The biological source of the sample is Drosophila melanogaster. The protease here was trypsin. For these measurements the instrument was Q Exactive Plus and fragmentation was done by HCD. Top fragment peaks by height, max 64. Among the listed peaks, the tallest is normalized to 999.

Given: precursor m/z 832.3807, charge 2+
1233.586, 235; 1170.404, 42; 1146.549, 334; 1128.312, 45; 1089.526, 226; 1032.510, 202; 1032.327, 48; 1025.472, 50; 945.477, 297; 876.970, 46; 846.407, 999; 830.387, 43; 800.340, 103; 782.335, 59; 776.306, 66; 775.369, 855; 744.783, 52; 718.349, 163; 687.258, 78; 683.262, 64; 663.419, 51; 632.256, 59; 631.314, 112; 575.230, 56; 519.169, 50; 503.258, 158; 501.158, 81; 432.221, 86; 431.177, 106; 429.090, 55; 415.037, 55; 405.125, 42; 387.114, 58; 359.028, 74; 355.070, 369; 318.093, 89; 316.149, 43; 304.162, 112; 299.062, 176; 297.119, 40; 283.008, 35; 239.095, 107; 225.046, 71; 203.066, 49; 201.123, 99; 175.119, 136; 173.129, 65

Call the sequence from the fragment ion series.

Precursor m/z 832.3807 at 2+ works out to 1662.747 Da neutral mass.

y series, read from the C-terminus, starting from water plus a proton (19.018):
y1 175.119: +156.101 = R
y2 304.162: +129.043 = E
y3 432.221: +128.059 = Q
y4 503.258: +71.037 = A
y5 631.314: +128.056 = Q
y6 718.349: +87.035 = S
y7 775.369: +57.020 = G
y8 846.407: +71.038 = A
y9 945.477: +99.070 = V
y10 1032.510: +87.033 = S
y11 1089.526: +57.016 = G
y12 1146.549: +57.023 = G
y13 1233.586: +87.037 = S
Subtracting the last y ion from MH+: 430.17 = a gap (residues unknown)

From the N-terminus, the b series, with one proton (1.007) as its origin:
b2 201.123: +200.116 = a gap (could be L/I + S, or T + V, in either order)
b3 316.149: +115.026 = D
b4 431.177: +115.028 = D
b6 575.230: +144.053 = a gap (could be G + S, in either order)
b7 632.256: +57.026 = G

Putting the steps together: {200.116}DDSGGSVAGSQAQER. This is not a full sequence.

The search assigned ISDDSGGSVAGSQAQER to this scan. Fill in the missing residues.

Gap 200.116 -> IS (200.116)
The peptide's calculated mass is 1662.745 Da.

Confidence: very high, 99%
Peak labels:
y8	846.407
y7	775.369
y12	1146.549
y9	945.477
y13	1233.586
y11	1089.526
y10	1032.510
y6	718.349
y4	503.258
y1	175.119
y5	631.314
y2	304.162
b4	431.177
b9-H2O	800.340
b2	201.123
int. SDD	318.093
y3	432.221
a2	173.129
b7	632.256
b6	575.230
int. SD	203.066
b3	316.149
int. SDDS	405.125